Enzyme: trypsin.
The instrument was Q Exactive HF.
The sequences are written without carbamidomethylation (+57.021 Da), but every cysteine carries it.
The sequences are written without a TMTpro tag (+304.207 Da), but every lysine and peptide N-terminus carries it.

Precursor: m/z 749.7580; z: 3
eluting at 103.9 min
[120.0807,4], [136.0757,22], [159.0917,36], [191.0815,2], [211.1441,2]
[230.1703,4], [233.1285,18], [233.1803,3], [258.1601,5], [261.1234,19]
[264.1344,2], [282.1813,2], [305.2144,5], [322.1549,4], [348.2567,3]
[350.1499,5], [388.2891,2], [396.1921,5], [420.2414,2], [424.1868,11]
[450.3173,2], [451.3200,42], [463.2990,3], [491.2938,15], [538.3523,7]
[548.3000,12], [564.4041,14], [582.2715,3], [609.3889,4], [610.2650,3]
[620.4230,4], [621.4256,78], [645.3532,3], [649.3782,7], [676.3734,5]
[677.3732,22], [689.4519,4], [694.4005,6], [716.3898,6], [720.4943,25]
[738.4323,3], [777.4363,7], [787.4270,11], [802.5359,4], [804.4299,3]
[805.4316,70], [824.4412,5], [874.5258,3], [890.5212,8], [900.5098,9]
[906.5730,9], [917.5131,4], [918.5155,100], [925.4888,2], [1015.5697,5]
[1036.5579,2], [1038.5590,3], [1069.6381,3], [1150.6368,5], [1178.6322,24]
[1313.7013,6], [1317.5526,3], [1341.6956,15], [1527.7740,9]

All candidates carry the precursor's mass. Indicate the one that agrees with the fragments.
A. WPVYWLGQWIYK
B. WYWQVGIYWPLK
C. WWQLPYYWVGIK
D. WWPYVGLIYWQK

Selected: C, WWQLPYYWVGIK.

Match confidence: almost certain
What each peak is:
ion	m/z
immonium Y	136.0757
immonium W	159.0917
internal LP	211.1441
internal PY-CO	233.1285
internal PY	261.1234
tag ion	305.2144
internal YW-CO	322.1549
internal YW	350.1499
internal PYY	424.1868
y1	451.3200
a1	463.2990
b1	491.2938
y2	564.4041
internal PYYW	610.2650
y3	621.4256
a2	649.3782
b2	677.3732
y4	720.4943
a3	777.4363
b3-H2O	787.4270
b3	805.4316
a4	890.5212
b4-H2O	900.5098
y5	906.5730
b4	918.5155
b5	1015.5697
y6	1069.6381
a6	1150.6368
b6	1178.6322
a7	1313.7013
b7	1341.6956
b8	1527.7740